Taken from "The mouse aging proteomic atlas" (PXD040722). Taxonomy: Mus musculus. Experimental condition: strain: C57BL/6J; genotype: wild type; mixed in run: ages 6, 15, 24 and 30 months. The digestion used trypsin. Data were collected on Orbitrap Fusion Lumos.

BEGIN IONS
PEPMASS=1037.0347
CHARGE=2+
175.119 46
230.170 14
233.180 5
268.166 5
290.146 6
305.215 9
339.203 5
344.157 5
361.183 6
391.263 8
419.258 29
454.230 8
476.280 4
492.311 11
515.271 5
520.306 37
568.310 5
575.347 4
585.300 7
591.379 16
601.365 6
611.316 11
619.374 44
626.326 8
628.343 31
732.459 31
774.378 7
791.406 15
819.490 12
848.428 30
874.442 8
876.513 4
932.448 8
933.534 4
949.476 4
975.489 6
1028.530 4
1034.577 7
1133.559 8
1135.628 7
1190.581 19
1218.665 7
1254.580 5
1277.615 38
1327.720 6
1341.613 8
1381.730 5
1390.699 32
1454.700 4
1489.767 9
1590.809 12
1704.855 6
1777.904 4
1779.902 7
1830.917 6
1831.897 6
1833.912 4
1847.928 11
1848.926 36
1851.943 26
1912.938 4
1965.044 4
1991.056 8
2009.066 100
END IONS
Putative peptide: [+304.2071]-NTVLSGGTTM[+15.9949]YPGIADR, uncertain, 50%; else [+304.2071]-NTVLSGGTTM[+15.9949]YPGLADR, uncertain, 50%
The sequence fits with Ile and with Leu.
Precursor neutral mass: 2072.055 Da
Fragment matches, taking the likeliest candidate: 175.12 (y1) | 290.15 (y2) | 361.18 (y3) | 628.34 (y6) | 791.41 (y7) | 1254.58 (y12) | 1341.61 (y13) | 1454.70 (y14) | 419.26 (b1) | 520.31 (b2) | 619.37 (b3) | 732.46 (b4) | 819.49 (b5) | 876.51 (b6) | 933.53 (b7) | 1034.58 (b8) | 1135.63 (b9) | 344.16 (y3-NH3) | 611.32 (y6-NH3) | 774.38 (y7-NH3) | 874.44 (y8-CH4SO) | 975.49 (y9-CH4SO) | 1133.56 (y11-CH4SO) | 1190.58 (y12-CH4SO) | 1277.62 (y13-CH4SO) | 1390.70 (y14-CH4SO) | 1489.77 (y15-CH4SO) | 1590.81 (y16-CH4SO) | 601.37 (b3-H2O) | 1218.67 (b10-CH4SO) | 1381.73 (b11-CH4SO) | 391.26 (a1) | 492.31 (a2) | 591.38 (a3) | 1028.53 (precursor-NH3^2+) | 268.17 (internal-PGI) | 339.20 (internal-PGIA) | 454.23 (internal-PGIAD) | 305.22 (tag ion)